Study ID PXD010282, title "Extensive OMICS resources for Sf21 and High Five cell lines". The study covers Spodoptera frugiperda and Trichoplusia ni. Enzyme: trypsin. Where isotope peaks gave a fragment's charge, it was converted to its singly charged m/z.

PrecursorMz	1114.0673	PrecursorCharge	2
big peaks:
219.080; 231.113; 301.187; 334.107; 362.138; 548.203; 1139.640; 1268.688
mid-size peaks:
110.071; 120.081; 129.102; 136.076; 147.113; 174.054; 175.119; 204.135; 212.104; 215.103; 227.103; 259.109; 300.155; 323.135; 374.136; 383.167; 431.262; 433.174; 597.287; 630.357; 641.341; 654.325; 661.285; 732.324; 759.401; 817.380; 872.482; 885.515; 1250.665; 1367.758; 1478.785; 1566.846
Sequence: DVM(ox)ADLAQVEPAVIEAQNAVK
Probability: 99%
Molecular formula: C95H159N25O34S
Calculated monoisotopic mass: 2226.1202 Da
Mass error: -0.1 ppm
Explained intensity: 67%
Bonds covered: 14 of 20
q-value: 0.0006
Precursor neutral mass: 2226.120 Da
Order not fixed by the main ion series: D1-V2, P11-V13, A16-Q17, N18-V20
Fragment annotation: {"129.102": "y1-H2O", "147.113": "y1", "215.103": "b2", "219.080": "internal M(ox)A", "227.103": "internal EP", "300.155": "internal ADL", "334.107": "internal M(ox)AD", "362.138": "b3", "431.262": "y4", "433.174": "b4", "548.203": "b5", "597.287": "b6-CH4SO", "630.357": "y6", "661.285": "b6", "732.324": "b7", "759.401": "y7", "872.482": "y8", "1139.640": "y11", "1250.665": "y12-H2O", "1268.688": "y12", "1367.758": "y13", "1478.785": "y14-NH3", "1566.846": "y15"}